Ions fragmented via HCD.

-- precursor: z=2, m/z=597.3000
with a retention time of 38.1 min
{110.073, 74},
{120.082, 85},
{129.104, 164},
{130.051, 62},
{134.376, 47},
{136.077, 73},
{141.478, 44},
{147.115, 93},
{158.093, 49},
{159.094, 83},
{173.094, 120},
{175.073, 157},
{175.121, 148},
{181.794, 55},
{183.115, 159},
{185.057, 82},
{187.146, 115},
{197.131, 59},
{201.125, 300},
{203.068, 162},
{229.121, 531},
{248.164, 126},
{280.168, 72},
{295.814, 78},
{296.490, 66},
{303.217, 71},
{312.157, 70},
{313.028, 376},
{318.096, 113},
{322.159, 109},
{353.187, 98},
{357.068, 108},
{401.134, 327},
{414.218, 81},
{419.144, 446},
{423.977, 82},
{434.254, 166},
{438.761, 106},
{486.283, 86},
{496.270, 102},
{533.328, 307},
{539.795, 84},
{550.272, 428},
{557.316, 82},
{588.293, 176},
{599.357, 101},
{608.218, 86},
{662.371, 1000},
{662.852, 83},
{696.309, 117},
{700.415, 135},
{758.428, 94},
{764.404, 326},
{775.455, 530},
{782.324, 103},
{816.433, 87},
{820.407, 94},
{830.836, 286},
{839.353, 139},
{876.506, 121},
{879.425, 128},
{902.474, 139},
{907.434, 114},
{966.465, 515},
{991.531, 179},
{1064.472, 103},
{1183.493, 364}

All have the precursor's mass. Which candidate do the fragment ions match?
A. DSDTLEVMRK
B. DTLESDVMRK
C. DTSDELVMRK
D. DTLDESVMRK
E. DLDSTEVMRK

Option: A; peptide: DSDTLEVMRK. Matched b and y fragment ions: 13 for A, 4 for B, 6 for C, 4 for D and 6 for E.

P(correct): 0.99
Annotated peaks:
147.12,y1 +K
303.22,y2 +R
434.25,y3 +M
533.33,y4 +V
662.37,y5 +E
775.46,y6 +L
876.51,y7 +T
438.76,y7^2+
991.53,y8 +D
496.27,y8^2+
203.07,b2 +DS
318.10,b3 +D
419.14,b4 +T
129.10,y1-18
758.43,y6-17
185.06,b2-18
401.13,b4-18
175.07,a2
588.29,precursor-18^2+